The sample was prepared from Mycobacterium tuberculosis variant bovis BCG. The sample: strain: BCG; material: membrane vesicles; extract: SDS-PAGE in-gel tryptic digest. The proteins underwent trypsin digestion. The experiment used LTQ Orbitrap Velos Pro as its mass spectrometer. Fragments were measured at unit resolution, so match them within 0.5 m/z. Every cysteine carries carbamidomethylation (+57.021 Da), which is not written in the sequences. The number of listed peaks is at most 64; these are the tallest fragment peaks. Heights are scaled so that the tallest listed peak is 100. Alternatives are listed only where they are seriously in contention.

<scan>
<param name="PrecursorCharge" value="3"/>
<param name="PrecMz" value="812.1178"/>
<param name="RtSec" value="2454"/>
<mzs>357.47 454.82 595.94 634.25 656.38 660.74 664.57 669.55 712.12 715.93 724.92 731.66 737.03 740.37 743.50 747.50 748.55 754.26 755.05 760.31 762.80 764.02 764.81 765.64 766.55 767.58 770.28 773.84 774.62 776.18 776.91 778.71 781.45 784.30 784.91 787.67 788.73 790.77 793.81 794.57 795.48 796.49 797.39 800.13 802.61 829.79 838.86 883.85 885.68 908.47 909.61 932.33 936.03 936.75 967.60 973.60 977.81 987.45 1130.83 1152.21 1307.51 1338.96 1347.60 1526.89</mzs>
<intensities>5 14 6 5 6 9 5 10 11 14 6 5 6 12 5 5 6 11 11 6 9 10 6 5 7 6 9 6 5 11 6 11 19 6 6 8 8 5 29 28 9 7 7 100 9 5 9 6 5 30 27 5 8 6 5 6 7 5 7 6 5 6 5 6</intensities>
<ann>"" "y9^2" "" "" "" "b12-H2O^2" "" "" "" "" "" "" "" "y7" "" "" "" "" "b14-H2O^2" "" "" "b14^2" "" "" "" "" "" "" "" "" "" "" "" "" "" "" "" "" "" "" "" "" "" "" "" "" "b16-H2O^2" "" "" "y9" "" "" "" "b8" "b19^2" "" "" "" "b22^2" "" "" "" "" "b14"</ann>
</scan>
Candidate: LPITLWIVDTN(+0.98)ASTPAPAANLVR (moderate)